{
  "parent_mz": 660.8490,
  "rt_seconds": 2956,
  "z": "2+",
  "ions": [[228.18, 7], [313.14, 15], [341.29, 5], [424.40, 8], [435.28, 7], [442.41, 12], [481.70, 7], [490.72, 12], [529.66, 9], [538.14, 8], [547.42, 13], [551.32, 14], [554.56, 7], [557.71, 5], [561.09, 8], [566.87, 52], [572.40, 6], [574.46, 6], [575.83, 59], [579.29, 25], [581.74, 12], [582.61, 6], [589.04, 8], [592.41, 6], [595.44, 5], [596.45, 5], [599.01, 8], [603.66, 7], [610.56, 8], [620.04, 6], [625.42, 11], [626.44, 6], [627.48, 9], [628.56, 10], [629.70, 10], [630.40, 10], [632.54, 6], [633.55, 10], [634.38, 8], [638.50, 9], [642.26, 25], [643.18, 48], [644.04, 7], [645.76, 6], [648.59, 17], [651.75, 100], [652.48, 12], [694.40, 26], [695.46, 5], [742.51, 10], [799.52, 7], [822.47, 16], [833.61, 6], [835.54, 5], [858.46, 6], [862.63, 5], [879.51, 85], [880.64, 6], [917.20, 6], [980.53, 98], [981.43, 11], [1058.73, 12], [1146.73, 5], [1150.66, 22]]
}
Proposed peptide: AVGLTGQDGSFIR 99%
Calculated monoisotopic mass: 1319.6834 Da | Intensity explained: 63% | Observed mass: 1319.683 Da | Residues the ladder does not order: F11-I12
Annotation: b3 (228.18), b4 (341.29), b5-H2O (424.40), y3 (435.28), b5 (442.41), y9²⁺ (490.72), y10²⁺ (547.42), y11-H2O²⁺ (566.87), y11²⁺ (575.83), y5 (579.29), y12²⁺ (625.42), b7 (627.48), p-H2O²⁺ (651.75), y6 (694.40), y6 isotope (695.46), b8 (742.51), b9 (799.52), y7 (822.47), a10 (858.46), y8 (879.51), y8 isotope (880.64), y9 (980.53), y9 isotope (981.43), b12 (1146.73), y11 (1150.66)

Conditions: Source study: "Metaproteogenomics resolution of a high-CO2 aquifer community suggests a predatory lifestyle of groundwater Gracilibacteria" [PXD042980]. Sample conditions: organism: groundwater microbial community; material: filtered groundwater biomass; setting: high-CO2 cold-water geyser groundwater; extract: SDS protein extract, in-gel tryptic digest. Protease for the digest: trypsin. Mass spectrometer: LTQ Orbitrap Elite. Fragmentation method: CID. Fragment masses are of low resolution, good to about 0.5 m/z.